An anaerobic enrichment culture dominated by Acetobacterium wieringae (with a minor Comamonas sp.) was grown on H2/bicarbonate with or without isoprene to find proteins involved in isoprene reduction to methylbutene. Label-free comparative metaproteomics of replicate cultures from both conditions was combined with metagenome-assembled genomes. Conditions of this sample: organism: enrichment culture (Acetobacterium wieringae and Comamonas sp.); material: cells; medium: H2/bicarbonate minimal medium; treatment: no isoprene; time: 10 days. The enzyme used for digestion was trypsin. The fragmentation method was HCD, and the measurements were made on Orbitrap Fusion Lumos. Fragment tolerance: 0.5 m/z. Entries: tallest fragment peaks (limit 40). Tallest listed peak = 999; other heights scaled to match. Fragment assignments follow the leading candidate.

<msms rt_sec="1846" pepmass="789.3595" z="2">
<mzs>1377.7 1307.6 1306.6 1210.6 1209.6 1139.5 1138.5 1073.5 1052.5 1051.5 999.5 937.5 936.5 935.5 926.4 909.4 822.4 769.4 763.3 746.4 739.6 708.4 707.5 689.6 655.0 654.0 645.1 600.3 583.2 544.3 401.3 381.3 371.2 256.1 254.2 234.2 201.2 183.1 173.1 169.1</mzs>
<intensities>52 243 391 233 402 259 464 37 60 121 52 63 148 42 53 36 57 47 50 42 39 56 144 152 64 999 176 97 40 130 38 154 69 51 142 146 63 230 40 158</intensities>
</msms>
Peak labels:
- 234.2: y2
- 381.3: y3
- 544.3: y4
- 707.5: y5
- 822.4: y6
- 936.5: y7
- 1051.5: y8
- 1138.5: y9
- 1209.6: y10
- 1306.6: y11
- 654.0: y11++
- 1377.7: y12
- 689.6: y12++
- 201.2: b2
- 645.1: y11-H2O++
- 183.1: b2-H2O
- 254.2: b3-H2O
- 173.1: a2
- 708.4: y5 M+1
- 937.5: y7 M+1
- 1052.5: y8 M+1
- 1139.5: y9 M+1
- 1210.6: y10 M+1
- 1307.6: y11 M+1
Likeliest peptide: LSAPASDNDYYFSK [99%]
Formula: C71H100N16O25; Calculated mass: 1576.7046 Da; Bond coverage: 11 of 13; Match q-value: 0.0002; Measured neutral mass: 1576.704 Da; Order not fixed by the main ion series: L1-S2, S13-K14